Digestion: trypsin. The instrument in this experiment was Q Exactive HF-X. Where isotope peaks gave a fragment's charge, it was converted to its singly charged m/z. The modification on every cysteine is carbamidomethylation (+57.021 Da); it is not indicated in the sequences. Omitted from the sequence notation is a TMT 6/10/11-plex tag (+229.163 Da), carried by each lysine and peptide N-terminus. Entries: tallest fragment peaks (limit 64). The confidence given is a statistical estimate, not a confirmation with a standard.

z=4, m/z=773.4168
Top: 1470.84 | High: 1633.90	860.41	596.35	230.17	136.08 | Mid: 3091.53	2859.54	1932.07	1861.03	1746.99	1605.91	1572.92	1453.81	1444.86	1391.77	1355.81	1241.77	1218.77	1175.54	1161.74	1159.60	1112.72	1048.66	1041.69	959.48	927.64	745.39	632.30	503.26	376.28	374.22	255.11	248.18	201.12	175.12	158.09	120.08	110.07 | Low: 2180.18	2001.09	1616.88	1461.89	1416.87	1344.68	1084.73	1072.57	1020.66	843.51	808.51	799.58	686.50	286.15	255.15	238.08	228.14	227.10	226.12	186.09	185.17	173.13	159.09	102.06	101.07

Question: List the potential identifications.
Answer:
- VKLQNAENDYINASLVDIEEAQR, almost certain

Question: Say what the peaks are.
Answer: 175.12 -> y1, 374.22 -> y3, 503.26 -> y4, 632.30 -> y5, 745.39 -> y6, 860.41 -> y7, 959.48 -> y8, 1072.57 -> y9, 1159.60 -> y10, 1344.68 -> y12, 686.50 -> b2, 799.58 -> b3, 927.64 -> b4, 1041.69 -> b5, 1112.72 -> b6, 1241.77 -> b7, 1355.81 -> b8, 1470.84 -> b9, 1633.90 -> b10, 1746.99 -> b11, 1861.03 -> b12, 1932.07 -> b13, 158.09 -> y1-NH3, 286.15 -> y2-NH3, 1453.81 -> b9-NH3, 1616.88 -> b10-NH3, 2001.09 -> b14-H2O, 1084.73 -> a6, 1605.91 -> a10, 173.13 -> int. SL-CO, 186.09 -> int. NA, 201.12 -> int. SL, 228.14 -> int. IN, 101.07 -> Q immonium, 102.06 -> E immonium, 136.08 -> Y immonium, 230.17 -> cleaved tag

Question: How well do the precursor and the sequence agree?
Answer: Theory gives m/z 773.4172; the error is then -0.6 ppm.